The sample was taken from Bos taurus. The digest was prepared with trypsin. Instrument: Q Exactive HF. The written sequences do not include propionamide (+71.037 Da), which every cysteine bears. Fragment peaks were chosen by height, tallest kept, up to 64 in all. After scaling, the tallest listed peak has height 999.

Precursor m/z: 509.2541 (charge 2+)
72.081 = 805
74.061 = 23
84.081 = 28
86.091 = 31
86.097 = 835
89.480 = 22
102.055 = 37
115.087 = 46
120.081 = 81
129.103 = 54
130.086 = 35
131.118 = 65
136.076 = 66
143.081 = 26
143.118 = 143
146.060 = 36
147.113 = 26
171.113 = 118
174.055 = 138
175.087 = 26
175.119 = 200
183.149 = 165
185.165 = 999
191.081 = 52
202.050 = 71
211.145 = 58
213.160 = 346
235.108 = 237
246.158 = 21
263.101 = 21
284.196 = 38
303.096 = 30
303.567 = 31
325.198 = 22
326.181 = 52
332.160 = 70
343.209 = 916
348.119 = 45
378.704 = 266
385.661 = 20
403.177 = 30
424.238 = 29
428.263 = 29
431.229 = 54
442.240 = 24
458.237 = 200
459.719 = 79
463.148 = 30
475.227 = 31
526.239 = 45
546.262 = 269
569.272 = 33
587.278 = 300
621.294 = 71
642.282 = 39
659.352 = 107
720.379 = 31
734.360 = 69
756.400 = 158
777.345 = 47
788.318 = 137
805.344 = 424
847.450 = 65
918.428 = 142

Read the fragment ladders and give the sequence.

Since the precursor at m/z 509.2541 has charge 2+, its neutral mass is 1016.494 Da.

The y series is read from the C-terminus and starts from water plus a proton (19.018):
y1 175.119: +156.101 = R
y2 246.158: +71.039 = A
y3 343.209: +97.051 = P
y4 458.237: +115.028 = D
y5 587.278: +129.041 = E
y 805.344: +218.066 = a gap consistent with A + M(+15.99), or M + S
y 918.428: +113.084 = L/I
MH+ minus the last y ion: 99.07 = V

b ladder (N-terminus first), start = proton (1.007):
b2 213.160: +212.153 = a gap consistent with L/I + V
b 431.229: +218.069 = a gap consistent with A + M(+15.99), or M + S

What the steps support is VL<218.069>EDPAR; they leave the rest open. Read L as L or I.

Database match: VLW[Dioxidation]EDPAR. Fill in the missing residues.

218.069 Da is W[Dioxidation], whose residues add up to 218.069.
Calculated mass 1016.493 Da; observed 1016.494 Da.

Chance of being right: 90%
Assignments: y1 at 175.119, y2 at 246.158, y3 at 343.209, y4 at 458.237, y5 at 587.278, y6 at 805.344, y6 2+ at 403.177, y7 at 918.428, y7 2+ at 459.719, b2 at 213.160, b3 at 431.229, y3-H2O at 325.198, y3-NH3 at 326.181, y5-H2O at 569.272, y6-NH3 at 788.318, a2 at 185.165, internal LW[Dioxidation] at 332.160, internal W[Dioxidation]E at 348.119, internal W[Dioxidation]ED at 463.148, Imm-V at 72.081, Imm-L/I at 86.097, Imm-E at 102.055